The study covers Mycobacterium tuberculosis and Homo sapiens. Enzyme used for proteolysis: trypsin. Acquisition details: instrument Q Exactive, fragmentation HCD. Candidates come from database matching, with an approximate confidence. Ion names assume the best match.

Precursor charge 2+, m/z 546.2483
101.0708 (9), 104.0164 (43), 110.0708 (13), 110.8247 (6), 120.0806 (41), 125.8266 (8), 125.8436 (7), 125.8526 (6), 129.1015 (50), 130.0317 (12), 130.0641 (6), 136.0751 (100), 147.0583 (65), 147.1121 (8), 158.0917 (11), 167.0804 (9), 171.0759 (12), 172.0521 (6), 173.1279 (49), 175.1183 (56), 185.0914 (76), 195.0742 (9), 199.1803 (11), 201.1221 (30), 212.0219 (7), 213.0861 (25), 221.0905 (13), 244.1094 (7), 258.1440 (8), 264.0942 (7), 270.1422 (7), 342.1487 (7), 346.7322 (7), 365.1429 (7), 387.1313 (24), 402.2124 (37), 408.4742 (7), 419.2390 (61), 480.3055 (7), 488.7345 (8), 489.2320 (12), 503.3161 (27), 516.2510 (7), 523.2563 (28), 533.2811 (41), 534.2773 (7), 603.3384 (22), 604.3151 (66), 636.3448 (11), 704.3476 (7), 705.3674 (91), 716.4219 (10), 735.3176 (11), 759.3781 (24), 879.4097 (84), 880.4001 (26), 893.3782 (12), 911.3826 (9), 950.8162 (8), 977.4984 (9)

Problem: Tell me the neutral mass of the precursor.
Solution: 1090.482 Da, obtained as 2 × (m/z − 1.00728).

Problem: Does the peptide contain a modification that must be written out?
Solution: Yes, this peptide carries propionamide on C3.

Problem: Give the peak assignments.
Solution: 175.1183 [y1], 419.2390 [y3], 533.2811 [y4], 604.3151 [y5], 705.3674 [y6], 879.4097 [y7], 488.7345 [y8(2+)], 213.0861 [b2], 387.1313 [b3], 158.0917 [y1-17], 402.2124 [y3-17], 516.2510 [y4-17], 195.0742 [b2-18], 185.0914 [a2], 120.0806 [Imm-F]

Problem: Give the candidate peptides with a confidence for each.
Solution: DPC(+71.04)TANPFR
Match confidence: very likely, 90%
Could also be: nothing close

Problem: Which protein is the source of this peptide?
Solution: Mucin-5AC (MUC5AC, P98088, Homo sapiens), residues 1079 to 1087 (other genes whose proteins hold it: 1).

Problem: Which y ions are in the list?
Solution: y1, y3, y4, y5, y6, y7 and y8.

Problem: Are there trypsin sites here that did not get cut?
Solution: No, none.

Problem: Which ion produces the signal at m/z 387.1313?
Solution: The peak at m/z 387.1313 is the ion b3, which here means the first 3 residues (DPC), charge 1+.